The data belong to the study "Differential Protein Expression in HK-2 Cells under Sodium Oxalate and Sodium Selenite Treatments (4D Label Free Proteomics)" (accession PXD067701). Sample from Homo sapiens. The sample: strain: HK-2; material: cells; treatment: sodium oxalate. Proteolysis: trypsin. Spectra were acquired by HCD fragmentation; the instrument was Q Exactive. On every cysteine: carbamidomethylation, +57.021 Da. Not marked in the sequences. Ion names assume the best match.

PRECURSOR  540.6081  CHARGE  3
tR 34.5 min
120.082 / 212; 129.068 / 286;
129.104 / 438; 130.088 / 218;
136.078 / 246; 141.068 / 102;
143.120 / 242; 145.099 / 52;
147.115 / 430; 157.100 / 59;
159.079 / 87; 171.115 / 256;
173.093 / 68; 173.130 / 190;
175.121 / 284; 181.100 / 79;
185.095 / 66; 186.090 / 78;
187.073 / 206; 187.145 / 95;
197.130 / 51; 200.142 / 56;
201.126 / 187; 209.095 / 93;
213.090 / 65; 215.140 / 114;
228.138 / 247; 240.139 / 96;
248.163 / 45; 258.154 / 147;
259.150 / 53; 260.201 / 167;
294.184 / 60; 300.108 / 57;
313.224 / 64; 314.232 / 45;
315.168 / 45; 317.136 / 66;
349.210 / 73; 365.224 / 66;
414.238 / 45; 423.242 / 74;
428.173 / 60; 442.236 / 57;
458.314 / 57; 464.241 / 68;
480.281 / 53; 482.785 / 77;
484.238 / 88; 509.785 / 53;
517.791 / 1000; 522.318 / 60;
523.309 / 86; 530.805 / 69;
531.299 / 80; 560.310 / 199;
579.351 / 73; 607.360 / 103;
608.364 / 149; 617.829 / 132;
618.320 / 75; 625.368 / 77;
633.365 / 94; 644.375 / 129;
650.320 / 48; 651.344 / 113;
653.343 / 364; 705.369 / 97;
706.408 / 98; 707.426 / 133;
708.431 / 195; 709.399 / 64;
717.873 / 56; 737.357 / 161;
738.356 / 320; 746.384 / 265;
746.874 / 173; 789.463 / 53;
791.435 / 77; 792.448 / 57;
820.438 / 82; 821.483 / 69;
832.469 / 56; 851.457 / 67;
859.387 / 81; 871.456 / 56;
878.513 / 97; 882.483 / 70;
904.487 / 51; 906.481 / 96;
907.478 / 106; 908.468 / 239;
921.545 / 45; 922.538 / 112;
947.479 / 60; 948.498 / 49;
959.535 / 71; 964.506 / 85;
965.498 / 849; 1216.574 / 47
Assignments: 120.082 imm. F, 129.068 b2, 129.104 y1-H2O, 130.088 y1-NH3, 147.115 y1, 186.090 b3, 480.281 y8++, 560.310 y9++, 617.829 y10++, 633.365 y5, 653.343 y11++, 717.873 y12++, 737.357 b14++, 746.384 y13++, 789.463 y6
Best candidate: GAGEADCGLRPLFEK
Est. probability: 99%
Error: +15.5 ppm
Share of listed intensity explained: 23%
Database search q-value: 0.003
Taxon: Bos taurus
Observed mass: 1618.802 Da
Residues whose order the peaks leave open: G1-A2, G8-L9, P11-E14